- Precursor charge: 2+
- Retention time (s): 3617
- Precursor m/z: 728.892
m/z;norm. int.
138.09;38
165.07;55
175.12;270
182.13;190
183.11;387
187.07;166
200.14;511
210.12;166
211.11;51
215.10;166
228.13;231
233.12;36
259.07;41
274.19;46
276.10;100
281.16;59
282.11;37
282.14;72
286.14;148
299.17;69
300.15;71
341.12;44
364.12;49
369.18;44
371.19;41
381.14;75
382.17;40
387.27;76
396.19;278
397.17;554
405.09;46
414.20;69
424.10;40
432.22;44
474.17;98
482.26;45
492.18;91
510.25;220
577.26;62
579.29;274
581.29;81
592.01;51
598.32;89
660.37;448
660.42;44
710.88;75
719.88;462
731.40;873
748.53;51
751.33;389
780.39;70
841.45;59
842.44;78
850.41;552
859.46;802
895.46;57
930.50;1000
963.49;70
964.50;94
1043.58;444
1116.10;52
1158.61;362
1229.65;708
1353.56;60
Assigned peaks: y1 +R 175.12, y2 +V 274.19, y3 +L 387.27, y6 +GSE 660.37, y7 +A 731.40, y8 +Q 859.46, y9 +A 930.50, y10 +L 1043.58, y11 +D 1158.61, y12 +A 1229.65, b2 +QV 228.13, b3 +A 299.17, b4 +D 414.20, b6 +LA 598.32, y8-H2O 841.45, y8-NH3 842.44, b2-H2O 210.12, b2-NH3 211.11, b3-H2O 281.16, b3-NH3 282.14, b4-H2O 396.19, b4-NH3 397.17, b5-NH3 510.25, b6-NH3 581.29, b8-NH3 780.39, a2 200.14, parent-H2O++ 719.88, int(AD) 187.07, int(VAD) 286.14, int(ADL) 300.15, int(ADLA) 371.19
Top candidate: QVADLAQAGSELVR
Assignment confidence: confident, 99%
Close rivals: -
PTMs: none; Formula: C61H105N19O22; Calculated monoisotopic mass: 1455.7682 Da; Share of listed intensity explained: 71%; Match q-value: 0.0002; Protein match: 4-hydroxy-3-methylbut-2-en-1-yl diphosphate synthase (flavodoxin) (ispG, A0A2K8UFX0); Location: 52-65; Measured neutral mass: 1455.769 Da; Order taken from the database: Q1-V2, G9-E11
Likely also present: DTM[Oxidation]QLVGDFAGER (2+), giving b3 364.12, y4 432.22, b4 492.18, y5 579.29, y7 751.33, y8 850.41, y9 963.49

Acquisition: This sample is of Candidatus Thiodictyon syntrophicum str. Cad16 origin. Recorded for this sample: strain: Cad16T; genome: GCA_002813775.1; material: cells from in situ dialysis bag culture; medium: autotrophic Pfennig's medium II; setting: Lake Cadagno chemocline, in situ. Enzyme used for proteolysis: trypsin. The spectra come from Q Exactive, and fragmentation was by HCD.